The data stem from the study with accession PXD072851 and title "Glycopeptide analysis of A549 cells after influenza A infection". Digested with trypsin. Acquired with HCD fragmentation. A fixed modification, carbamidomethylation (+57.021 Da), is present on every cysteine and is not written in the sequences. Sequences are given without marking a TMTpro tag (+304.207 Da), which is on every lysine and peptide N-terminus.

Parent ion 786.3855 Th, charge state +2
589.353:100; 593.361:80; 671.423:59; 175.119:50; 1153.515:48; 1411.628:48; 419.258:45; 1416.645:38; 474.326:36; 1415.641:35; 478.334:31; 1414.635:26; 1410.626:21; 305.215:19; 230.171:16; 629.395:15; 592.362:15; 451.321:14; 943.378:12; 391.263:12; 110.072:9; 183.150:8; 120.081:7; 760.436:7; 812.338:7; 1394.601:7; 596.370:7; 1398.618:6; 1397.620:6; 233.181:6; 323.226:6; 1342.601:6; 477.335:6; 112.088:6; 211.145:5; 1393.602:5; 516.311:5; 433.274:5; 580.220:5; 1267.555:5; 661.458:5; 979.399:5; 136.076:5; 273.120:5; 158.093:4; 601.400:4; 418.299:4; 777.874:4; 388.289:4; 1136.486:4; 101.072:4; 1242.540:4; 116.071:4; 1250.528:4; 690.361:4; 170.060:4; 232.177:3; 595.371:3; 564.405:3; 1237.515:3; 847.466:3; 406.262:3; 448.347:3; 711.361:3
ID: NPIMSQCFDR
Confidence in the match: very strong, 99%
Modifications: only the fixed ones
Protein's organism: Homo sapiens
Precursor neutral mass: 1570.756 Da
Residues the ladder does not order: Q6-D9
Matched peaks:
589.353:100 = ?; 593.361:80 = ?; 671.423:59 = ?; 175.119:50 = y1; 1153.515:48 = y9; 1411.628:48 = ?; 419.258:45 = b1; 1416.645:38 = ?; 474.326:36 = ?; 1415.641:35 = ?; 478.334:31 = ?; 1414.635:26 = ?; 1410.626:21 = ?; 305.215:19 = cleaved tag; 230.171:16 = ?; 629.395:15 = b3; 592.362:15 = ?; 451.321:14 = ?; 943.378:12 = y7; 391.263:12 = a1; 110.072:9 = ?; 183.150:8 = ?; 120.081:7 = imm(F); 760.436:7 = b4; 812.338:7 = y6; 1394.601:7 = ?; 596.370:7 = ?; 1398.618:6 = ?; 1397.620:6 = ?; 233.181:6 = ?; 323.226:6 = ?; 1342.601:6 = ?; 477.335:6 = ?; 112.088:6 = imm(R-NH3); 211.145:5 = ?; 1393.602:5 = ?; 516.311:5 = b2; 433.274:5 = ?; 580.220:5 = y4-NH3; 1267.555:5 = ?; 661.458:5 = ?; 979.399:5 = ?; 136.076:5 = ?; 273.120:5 = y2-NH3; 158.093:4 = y1-NH3; 601.400:4 = a3; 418.299:4 = ?; 777.874:4 = precursor-NH3^2; 388.289:4 = ?; 1136.486:4 = y9-NH3; 101.072:4 = imm(Q); 1242.540:4 = ?; 116.071:4 = ?; 1250.528:4 = ?; 690.361:4 = ?; 170.060:4 = ?; 232.177:3 = ?; 595.371:3 = ?; 564.405:3 = ?; 1237.515:3 = ?; 847.466:3 = b5; 406.262:3 = ?; 448.347:3 = ?; 711.361:3 = ?